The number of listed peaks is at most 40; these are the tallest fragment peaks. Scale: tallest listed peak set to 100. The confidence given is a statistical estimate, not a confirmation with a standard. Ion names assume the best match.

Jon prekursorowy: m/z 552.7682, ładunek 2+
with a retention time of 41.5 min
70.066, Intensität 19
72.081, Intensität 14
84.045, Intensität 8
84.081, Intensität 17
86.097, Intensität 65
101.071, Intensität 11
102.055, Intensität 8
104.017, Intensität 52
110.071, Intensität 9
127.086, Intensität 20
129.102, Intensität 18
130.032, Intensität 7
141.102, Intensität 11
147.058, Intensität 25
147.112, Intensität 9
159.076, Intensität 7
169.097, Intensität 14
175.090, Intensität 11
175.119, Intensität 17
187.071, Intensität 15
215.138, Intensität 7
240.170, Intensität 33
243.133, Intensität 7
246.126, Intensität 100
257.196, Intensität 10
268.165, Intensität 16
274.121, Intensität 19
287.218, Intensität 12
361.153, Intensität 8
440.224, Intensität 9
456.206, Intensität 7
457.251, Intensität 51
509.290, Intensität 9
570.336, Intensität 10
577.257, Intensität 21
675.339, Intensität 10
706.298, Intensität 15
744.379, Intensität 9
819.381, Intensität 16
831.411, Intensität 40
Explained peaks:
175.119 → y1 +R
457.251 → y4 +PGQ
570.336 → y5 +L
744.379 → y6 +C(+71.04)
831.411 → y7 +S
274.121 → b2 +C(+71.04)V
361.153 → b3 +S
440.224 → y4-NH3
147.058 → a1
246.126 → a2
268.165 → int(LPG)
70.066 → immonium P
72.081 → immonium V
84.045 → immonium Q-NH3
86.097 → immonium L/I
101.071 → immonium Q
Leading candidate: C(+71.04)VSC(+71.04)LPGQR (high)
Theoretical neutral mass: 1103.5216 Da; Explained intensity: 55%; Bonds covered: 5 of 8; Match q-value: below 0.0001; Observed mass: 1103.522 Da; Stretches of unproven order: C1-V2, P6-Q8

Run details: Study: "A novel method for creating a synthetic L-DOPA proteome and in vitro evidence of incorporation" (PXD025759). Sample origin: Homo sapiens. Conditions of this sample: strain: SH-SY5Y; material: cell lysate tryptic digest (pooled, untreated cells); treatment: none (unconverted control digest); dose: none. Cleaved with trypsin. Analysis was carried out on Q Exactive.